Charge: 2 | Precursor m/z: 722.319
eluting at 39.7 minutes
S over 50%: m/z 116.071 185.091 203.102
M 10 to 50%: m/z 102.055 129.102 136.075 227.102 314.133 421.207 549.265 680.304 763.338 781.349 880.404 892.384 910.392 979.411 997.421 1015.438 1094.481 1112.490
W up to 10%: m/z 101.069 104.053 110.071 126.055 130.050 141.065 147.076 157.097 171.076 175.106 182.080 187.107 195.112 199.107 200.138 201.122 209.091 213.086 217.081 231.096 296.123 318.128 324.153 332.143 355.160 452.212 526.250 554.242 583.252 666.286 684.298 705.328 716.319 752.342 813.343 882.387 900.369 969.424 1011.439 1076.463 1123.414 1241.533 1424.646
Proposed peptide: TTEPPPEQMTESP
ID confidence: 0.99
Intensity explained: 73%
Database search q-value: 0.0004
Neutral mass: 1442.623 Da
Order not shown by the fragments: P6-E7
What each peak is:
116.071 y(1)+
1015.438 y(9)+
203.102 b(2)+
332.143 b(3)+
526.250 b(5)+
752.342 b(7)+
880.404 b(8)+
1011.439 b(9)+
1112.490 b(10)+
1241.533 b(11)+
900.369 y(8)-H2O+
997.421 y(9)-H2O+
185.091 b(2)-H2O+
314.133 b(3)-H2O+
1094.481 b(10)-H2O+
175.106 a(2)+
195.112 int. PP
199.107 int. EP-CO
209.091 int. EP-H2O
213.086 int. TE-H2O
217.081 int. ES
227.102 int. EP
231.096 int. TE
318.128 int. TES
324.153 int. EPP
355.160 int. PEQ
421.207 int. EPPP
452.212 int. PPEQ
549.265 int. PPPEQ
583.252 int. PPEQM
680.304 int. PPPEQM
684.298 int. PPEQMT
101.069 imm. Q
102.055 imm. E
104.053 imm. M

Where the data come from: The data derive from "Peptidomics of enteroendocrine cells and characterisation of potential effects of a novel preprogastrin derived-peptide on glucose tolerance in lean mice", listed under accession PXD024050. Taxonomy: Mus musculus. No digest: the peptides were measured without adding a protease. The mass spectrometer was Q Exactive.